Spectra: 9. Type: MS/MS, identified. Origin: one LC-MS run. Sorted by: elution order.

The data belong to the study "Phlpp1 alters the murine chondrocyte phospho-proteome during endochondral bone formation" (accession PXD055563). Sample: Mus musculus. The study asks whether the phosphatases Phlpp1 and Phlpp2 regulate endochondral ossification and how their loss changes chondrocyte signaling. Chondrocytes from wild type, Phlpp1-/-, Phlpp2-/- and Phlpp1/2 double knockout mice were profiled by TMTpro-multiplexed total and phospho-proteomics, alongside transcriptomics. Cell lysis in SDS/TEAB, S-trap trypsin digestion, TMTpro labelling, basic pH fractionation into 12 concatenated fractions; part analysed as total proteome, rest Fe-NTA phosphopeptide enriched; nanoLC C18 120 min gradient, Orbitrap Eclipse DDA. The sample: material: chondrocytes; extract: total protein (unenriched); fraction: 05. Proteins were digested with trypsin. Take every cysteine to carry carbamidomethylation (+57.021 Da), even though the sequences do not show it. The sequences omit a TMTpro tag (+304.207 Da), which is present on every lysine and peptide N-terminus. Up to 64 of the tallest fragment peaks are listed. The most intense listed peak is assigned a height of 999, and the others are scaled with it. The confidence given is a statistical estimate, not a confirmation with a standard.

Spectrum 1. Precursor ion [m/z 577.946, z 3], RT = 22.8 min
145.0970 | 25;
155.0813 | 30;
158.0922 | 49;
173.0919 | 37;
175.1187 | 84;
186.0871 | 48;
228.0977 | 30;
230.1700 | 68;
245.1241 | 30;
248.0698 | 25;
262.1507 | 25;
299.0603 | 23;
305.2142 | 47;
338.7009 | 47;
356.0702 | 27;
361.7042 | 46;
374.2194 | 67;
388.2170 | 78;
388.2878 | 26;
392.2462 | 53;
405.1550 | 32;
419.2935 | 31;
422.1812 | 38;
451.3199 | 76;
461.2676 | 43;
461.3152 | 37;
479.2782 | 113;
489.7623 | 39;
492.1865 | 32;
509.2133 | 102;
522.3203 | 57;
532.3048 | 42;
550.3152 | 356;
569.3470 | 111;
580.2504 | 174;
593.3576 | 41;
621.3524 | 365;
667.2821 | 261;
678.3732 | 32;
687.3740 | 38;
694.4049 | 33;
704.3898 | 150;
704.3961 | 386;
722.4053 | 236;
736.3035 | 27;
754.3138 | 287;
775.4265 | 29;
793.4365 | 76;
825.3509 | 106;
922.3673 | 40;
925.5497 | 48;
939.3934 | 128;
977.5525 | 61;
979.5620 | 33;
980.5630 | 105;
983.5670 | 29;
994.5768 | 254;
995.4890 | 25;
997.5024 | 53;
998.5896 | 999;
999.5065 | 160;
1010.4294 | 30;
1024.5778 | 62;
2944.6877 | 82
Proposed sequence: SSAATANASSASCSR
P(correct): 99%
Lower-ranked matches: none close
Annotated peaks: 145.0970 int. AT-CO, 155.0813 int. AT-H2O, 158.0922 y1-NH3, 173.0919 int. AT, 175.1187 y1, 186.0871 int. AN, 245.1241 y2-NH3, 248.0698 int. SC, 262.1507 y2, 305.2142 tag ion, 392.2462 b1, 405.1550 y3-NH3, 422.1812 y3, 461.2676 b2-H2O, 479.2782 b2, 492.1865 y4-NH3, 509.2133 y4, 522.3203 a3, 532.3048 b3-H2O, 550.3152 b3, 580.2504 y5, 593.3576 a4, 621.3524 b4, 667.2821 y6, 694.4049 a5, 704.3898 b5-H2O, 722.4053 b5, 736.3035 y7-H2O, 754.3138 y7, 775.4265 b6-H2O, 793.4365 b6, 825.3509 y8, 922.3673 y9-NH3, 939.3934 y9, 1010.4294 y10

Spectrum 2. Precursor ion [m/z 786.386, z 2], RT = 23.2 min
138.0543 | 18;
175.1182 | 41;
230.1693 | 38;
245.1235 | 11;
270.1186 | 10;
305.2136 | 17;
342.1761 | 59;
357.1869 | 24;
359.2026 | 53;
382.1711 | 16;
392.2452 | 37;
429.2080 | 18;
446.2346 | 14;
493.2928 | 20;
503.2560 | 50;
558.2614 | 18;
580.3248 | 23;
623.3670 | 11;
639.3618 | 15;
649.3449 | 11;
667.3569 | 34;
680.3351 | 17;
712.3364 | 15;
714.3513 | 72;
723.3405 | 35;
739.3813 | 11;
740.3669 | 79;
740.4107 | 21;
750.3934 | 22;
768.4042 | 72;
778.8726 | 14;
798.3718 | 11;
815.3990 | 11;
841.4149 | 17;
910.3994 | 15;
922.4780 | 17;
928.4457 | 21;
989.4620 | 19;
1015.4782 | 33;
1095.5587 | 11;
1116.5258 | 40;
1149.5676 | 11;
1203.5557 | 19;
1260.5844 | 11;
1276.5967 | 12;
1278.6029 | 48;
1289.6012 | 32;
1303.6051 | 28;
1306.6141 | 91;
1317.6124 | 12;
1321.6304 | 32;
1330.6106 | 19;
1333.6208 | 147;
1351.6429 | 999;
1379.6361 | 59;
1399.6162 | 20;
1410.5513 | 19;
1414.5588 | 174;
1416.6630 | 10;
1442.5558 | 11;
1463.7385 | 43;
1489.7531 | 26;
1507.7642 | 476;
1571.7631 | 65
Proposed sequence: STSSTPGM[Oxidation]GSPSR
P(correct): 99%
Lower-ranked matches: none close
Annotated peaks: 175.1182 y1, 245.1235 y2-NH3, 305.2136 tag ion, 342.1761 y3-NH3, 359.2026 y3, 392.2452 b1, 429.2080 y4-NH3, 446.2346 y4, 493.2928 b2, 503.2560 y5, 580.3248 b3, 639.3618 a4, 649.3449 b4-H2O, 667.3569 b4, 740.3669 y8-CH4SO, 740.4107 a5, 750.3934 b5-H2O, 768.4042 b5, 841.4149 y9-CH4SO, 922.4780 b7, 928.4457 y10-CH4SO, 1015.4782 y11-CH4SO, 1116.5258 y12-CH4SO, 1149.5676 b10-CH4SO, 1379.6361 b12-H2O, 1571.7631 p

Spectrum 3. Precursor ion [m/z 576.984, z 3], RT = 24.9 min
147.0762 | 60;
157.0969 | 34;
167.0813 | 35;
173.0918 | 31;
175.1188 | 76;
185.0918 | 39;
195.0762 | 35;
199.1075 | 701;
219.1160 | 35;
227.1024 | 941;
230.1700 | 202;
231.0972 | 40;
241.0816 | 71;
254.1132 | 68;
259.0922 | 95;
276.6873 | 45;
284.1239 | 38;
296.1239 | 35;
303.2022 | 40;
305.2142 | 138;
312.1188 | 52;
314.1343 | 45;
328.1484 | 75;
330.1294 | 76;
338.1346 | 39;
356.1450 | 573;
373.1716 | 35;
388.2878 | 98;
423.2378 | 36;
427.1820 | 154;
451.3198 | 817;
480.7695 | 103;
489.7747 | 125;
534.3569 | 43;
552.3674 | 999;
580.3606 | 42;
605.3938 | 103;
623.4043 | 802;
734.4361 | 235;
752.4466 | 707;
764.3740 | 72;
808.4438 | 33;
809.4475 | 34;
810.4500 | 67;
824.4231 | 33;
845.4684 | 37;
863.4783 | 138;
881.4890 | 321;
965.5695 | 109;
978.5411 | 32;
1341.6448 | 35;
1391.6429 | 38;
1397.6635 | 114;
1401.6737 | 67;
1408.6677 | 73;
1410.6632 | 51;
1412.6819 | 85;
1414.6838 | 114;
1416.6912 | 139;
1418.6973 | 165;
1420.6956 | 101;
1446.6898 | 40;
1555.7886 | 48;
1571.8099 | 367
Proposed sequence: SQEDTEQKR
P(correct): 90%
Lower-ranked matches: none close
Annotated peaks: 175.1188 y1, 305.2142 tag ion, 764.3740 b4, 965.5695 y5

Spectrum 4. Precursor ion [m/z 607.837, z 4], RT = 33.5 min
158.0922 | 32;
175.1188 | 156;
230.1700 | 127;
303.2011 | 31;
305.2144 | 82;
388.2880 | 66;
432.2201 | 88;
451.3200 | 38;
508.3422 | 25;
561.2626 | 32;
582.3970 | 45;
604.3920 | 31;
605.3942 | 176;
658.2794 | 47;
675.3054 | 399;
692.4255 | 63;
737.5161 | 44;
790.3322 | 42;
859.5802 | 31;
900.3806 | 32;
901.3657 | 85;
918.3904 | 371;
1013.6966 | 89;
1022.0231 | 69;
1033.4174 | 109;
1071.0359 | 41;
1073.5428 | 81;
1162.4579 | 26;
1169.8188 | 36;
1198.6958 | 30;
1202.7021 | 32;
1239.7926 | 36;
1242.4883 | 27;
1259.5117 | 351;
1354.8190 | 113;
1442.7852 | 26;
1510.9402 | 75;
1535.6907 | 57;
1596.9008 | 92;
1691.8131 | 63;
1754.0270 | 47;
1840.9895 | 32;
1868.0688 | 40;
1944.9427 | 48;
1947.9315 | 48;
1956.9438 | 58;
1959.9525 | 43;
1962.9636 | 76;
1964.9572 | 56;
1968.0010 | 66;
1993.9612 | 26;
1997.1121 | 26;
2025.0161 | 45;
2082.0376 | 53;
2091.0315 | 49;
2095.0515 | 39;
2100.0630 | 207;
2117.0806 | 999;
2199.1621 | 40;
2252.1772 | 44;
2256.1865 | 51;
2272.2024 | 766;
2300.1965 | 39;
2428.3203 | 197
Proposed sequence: KKPEDQDNEQER
P(correct): 99%
Lower-ranked matches: none close
Annotated peaks: 158.0922 y1-NH3, 175.1188 y1, 305.2144 tag ion, 432.2201 y3, 561.2626 y4, 658.2794 y5-NH3, 675.3054 y5, 737.5161 b1, 790.3322 y6, 900.3806 y7-H2O, 901.3657 y7-NH3, 918.3904 y7, 1033.4174 y8, 1162.4579 y9, 1169.8188 b2, 1242.4883 y10-NH3, 1259.5117 y10, 1510.9402 b5, 1691.8131 y11, 1754.0270 b7, 1868.0688 b8, 1997.1121 b9, 2428.3203 p

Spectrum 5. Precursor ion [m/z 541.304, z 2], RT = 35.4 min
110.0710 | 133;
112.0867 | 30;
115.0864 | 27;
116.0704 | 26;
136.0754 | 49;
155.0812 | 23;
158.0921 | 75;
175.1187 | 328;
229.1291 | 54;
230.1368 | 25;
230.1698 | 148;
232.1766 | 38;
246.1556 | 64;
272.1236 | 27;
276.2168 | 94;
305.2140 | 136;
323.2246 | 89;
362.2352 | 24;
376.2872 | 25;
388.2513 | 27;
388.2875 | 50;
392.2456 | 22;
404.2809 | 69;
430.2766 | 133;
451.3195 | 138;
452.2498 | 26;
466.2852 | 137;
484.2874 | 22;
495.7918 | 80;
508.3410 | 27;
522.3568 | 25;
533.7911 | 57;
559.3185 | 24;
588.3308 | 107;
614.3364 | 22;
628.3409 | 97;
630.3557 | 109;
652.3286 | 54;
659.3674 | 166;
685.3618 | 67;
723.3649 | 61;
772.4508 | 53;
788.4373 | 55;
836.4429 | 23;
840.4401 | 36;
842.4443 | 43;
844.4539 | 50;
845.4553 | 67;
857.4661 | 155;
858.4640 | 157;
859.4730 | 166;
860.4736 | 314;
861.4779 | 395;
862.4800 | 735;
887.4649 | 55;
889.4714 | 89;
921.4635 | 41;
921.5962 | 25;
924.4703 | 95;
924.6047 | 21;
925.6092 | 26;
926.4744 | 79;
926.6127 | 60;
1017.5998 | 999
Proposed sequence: M[Oxidation]AEAIAR
P(correct): 95%
Lower-ranked matches: none close
Annotated peaks: 112.0867 immonium R-NH3, 158.0921 y1-NH3, 175.1187 y1, 229.1291 y2-NH3, 246.1556 y2, 305.2140 tag ion, 430.2766 y4, 452.2498 b1, 559.3185 y5, 588.3308 b3-CH4SO, 630.3557 y6, 652.3286 b3, 659.3674 b4-CH4SO, 723.3649 b4, 772.4508 b5-CH4SO, 836.4429 b5, 889.4714 b6-H2O

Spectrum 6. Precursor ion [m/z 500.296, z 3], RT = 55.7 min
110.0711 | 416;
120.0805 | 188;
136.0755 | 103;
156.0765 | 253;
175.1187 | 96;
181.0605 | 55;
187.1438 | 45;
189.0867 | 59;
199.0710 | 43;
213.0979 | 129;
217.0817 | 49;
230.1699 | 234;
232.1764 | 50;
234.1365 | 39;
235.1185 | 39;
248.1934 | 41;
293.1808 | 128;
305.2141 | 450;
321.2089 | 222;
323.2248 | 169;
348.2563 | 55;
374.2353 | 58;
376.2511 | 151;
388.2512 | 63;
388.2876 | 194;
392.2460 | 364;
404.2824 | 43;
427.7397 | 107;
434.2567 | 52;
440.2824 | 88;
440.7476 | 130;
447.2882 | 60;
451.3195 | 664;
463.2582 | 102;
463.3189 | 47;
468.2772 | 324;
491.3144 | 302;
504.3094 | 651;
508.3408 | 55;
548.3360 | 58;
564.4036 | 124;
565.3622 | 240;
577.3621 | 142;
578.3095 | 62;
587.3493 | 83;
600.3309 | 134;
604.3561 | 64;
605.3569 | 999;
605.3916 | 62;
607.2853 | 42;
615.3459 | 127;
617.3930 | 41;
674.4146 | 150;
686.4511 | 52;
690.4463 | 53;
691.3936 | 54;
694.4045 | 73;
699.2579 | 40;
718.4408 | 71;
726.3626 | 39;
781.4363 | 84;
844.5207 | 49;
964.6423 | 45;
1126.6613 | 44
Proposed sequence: SVNISENK
P(correct): 99%
Lower-ranked matches: none close
Annotated peaks: 305.2141 tag ion, 392.2460 b1, 451.3195 y1, 463.3189 a2, 491.3144 b2, 548.3360 y2-NH3, 565.3622 y2, 577.3621 a3, 587.3493 b3-H2O, 605.3569 b3, 690.4463 a4, 694.4045 y3, 718.4408 b4, 781.4363 y4

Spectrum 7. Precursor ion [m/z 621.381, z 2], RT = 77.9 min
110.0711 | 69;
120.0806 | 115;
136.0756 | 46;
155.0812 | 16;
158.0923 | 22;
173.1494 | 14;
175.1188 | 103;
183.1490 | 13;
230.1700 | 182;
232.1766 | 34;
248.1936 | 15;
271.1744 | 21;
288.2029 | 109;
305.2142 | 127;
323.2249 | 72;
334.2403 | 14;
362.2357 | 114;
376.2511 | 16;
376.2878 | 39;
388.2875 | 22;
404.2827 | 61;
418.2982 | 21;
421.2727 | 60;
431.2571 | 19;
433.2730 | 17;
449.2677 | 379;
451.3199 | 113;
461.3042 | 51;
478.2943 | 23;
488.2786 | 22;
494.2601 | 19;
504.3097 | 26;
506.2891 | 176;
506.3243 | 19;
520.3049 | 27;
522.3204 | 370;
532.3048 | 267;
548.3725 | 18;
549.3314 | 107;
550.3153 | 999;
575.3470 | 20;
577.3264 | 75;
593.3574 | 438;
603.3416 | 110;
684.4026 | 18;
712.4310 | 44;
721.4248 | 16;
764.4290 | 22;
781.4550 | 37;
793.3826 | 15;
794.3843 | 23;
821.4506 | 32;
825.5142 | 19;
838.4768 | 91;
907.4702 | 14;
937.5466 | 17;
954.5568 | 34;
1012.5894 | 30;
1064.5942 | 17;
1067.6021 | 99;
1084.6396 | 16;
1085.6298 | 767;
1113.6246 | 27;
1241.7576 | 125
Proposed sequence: VGPPGLEIR
P(correct): 90%
Lower-ranked matches: none close
Annotated peaks: 158.0923 y1-NH3, 175.1188 y1, 271.1744 y2-NH3, 288.2029 y2, 305.2142 tag ion, 376.2878 a1, 404.2827 b1, 461.3042 b2, 684.4026 y6, 712.4310 b5, 764.4290 y7-NH3, 781.4550 y7, 821.4506 y8-NH3, 825.5142 b6, 838.4768 y8, 954.5568 b7, 1241.7576 p

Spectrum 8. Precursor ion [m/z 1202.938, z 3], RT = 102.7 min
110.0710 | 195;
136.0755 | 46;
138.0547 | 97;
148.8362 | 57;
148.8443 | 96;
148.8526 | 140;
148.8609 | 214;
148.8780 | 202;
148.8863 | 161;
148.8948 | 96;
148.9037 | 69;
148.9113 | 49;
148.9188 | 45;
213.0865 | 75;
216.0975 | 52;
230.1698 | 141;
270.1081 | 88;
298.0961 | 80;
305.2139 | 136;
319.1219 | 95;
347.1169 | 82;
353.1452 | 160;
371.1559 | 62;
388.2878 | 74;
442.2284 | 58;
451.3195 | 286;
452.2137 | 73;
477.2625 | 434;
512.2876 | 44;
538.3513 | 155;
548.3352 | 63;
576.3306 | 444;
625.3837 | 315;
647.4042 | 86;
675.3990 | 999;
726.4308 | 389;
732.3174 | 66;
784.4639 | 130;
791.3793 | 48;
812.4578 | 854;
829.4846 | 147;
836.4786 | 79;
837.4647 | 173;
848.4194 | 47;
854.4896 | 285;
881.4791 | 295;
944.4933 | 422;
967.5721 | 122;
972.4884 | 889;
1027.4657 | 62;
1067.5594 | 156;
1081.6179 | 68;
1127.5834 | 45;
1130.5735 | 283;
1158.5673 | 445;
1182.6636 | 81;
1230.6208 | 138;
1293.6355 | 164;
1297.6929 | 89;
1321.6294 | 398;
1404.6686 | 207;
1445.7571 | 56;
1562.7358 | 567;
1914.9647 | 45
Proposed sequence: GDVVHCWYTGTLPDGTVFDTNIQTSSK
P(correct): 99%
Lower-ranked matches: none close
Annotated peaks: 110.0710 immonium H, 136.0755 immonium Y, 213.0865 int. PD, 216.0975 int. TN, 270.1081 int. PDG, 298.0961 int. HC, 305.2139 tag ion, 319.1219 int. CW-CO, 347.1169 int. CW, 371.1559 int. PDGT, 451.3195 y1, 477.2625 b2, 538.3513 y2, 548.3352 a3, 576.3306 b3, 625.3837 y3, 647.4042 a4, 675.3990 b4, 726.4308 y4, 784.4639 a5, 812.4578 b5, 836.4786 y5-H2O, 837.4647 y5-NH3, 854.4896 y5, 944.4933 a6, 967.5721 y6, 972.4884 b6, 1081.6179 y7, 1130.5735 a7, 1158.5673 b7, 1182.6636 y8, 1293.6355 a8, 1297.6929 y9, 1321.6294 b8, 1404.6686 b9-H2O, 1562.7358 b11-H2O

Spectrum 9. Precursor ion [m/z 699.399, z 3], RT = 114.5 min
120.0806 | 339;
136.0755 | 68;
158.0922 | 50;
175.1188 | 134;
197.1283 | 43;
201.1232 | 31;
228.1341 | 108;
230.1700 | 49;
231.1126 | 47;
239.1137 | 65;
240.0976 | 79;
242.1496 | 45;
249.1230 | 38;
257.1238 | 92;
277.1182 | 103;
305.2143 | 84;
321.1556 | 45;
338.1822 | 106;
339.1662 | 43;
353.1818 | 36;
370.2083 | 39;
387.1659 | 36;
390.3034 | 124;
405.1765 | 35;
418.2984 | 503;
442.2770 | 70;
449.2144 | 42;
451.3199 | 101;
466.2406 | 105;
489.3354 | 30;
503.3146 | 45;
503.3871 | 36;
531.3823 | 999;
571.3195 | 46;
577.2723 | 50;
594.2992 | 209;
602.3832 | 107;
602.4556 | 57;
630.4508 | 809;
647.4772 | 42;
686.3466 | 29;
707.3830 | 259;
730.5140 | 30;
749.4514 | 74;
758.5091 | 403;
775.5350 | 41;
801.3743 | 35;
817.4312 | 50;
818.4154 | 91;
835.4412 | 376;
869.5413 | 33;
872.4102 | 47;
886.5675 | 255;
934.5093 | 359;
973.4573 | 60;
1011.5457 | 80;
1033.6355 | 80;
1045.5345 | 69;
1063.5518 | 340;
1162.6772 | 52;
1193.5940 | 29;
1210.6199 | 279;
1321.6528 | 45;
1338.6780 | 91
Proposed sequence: ILVQQFEVQLQQYR
P(correct): 99%
Lower-ranked matches: none close
Annotated peaks: 120.0806 immonium F, 136.0755 immonium Y, 158.0922 y1-NH3, 175.1188 y1, 228.1341 int. VQ, 242.1496 int. QL, 249.1230 int. FE-CO, 257.1238 int. QQ, 277.1182 int. FE, 305.2143 tag ion, 321.1556 y2-NH3, 338.1822 y2, 370.2083 int. QLQ, 387.1659 int. QFE-H2O, 390.3034 a1, 405.1765 int. QFE, 418.2984 b1, 449.2144 y3-NH3, 466.2406 y3, 503.3871 a2, 531.3823 b2, 577.2723 y4-NH3, 594.2992 y4, 602.4556 a3, 630.4508 b3, 707.3830 y5, 730.5140 a4, 758.5091 b4, 818.4154 y6-NH3, 835.4412 y6, 869.5413 b5-NH3, 886.5675 b5, 934.5093 y7, 1033.6355 b6, 1045.5345 y8-H2O, 1063.5518 y8, 1162.6772 b7, 1193.5940 y9-NH3, 1210.6199 y9, 1321.6528 y10-NH3, 1338.6780 y10